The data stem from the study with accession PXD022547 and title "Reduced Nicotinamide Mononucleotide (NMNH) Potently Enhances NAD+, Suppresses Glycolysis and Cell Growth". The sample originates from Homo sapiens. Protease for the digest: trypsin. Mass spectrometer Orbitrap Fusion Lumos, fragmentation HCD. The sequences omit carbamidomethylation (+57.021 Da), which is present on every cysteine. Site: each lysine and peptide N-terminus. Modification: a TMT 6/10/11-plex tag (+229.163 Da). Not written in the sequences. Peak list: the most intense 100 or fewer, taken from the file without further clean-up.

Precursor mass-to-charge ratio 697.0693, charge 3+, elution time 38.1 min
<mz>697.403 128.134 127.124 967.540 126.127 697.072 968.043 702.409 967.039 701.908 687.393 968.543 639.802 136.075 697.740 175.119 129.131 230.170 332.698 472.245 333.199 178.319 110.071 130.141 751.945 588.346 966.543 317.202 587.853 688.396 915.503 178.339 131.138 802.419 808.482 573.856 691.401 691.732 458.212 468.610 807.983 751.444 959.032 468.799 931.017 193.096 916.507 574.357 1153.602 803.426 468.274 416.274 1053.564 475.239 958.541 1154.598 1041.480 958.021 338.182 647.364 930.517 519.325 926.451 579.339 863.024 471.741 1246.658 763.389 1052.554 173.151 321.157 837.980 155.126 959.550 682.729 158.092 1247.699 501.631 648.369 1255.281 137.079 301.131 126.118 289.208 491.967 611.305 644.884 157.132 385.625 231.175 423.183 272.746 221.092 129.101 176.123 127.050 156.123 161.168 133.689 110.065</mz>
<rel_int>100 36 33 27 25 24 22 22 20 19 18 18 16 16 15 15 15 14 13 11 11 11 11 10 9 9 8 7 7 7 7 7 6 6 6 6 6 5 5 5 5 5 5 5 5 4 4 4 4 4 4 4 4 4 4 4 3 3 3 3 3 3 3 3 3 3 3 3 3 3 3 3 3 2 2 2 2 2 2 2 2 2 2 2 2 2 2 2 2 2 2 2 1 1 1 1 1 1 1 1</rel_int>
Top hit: SVYKTHIDVIHYR 99%
Mods: only the fixed ones
Calculated monoisotopic mass: 2088.1886 Da
Matched intensity: 49%
From protein: DNA replication licensing factor MCM4 (MCM4, P33991)
Protein's organism: Homo sapiens
Neutral mass: 2088.186 Da
Residues the ladder does not order: none
Ions assigned: 110.071: imm. H, 126.118: tag reporter, 126.127: tag reporter, 127.124: tag reporter, 128.134: tag reporter, 129.131: tag reporter, 130.141: tag reporter, 131.138: tag reporter, 136.075: imm. Y, 137.079: imm. Y+i, 158.092: y1-NH3, 175.119: y1, 176.123: y1+i, 230.170: tag ion, 231.175: tag ion+i, 289.208: a1, 317.202: b1, 321.157: y2-NH3, 338.182: y2, 416.274: b2, 458.212: y3-NH3, 468.799: b4^2, 475.239: y3, 519.325: b5^2, 579.339: b3, 587.853: b6^2, 687.393: y5, 688.396: y5+i, 691.401: prec-NH3^3, 691.732: prec-NH3^3+i, 697.072: prec^3, 701.908: b8^2, 702.409: b8^2+i, 751.444: b9^2, 802.419: y6, 803.426: y6+i, 807.983: b10^2, 808.482: b10^2+i, 915.503: y7, 916.507: y7+i, 1052.554: y8, 1153.602: y9, 1154.598: y9+i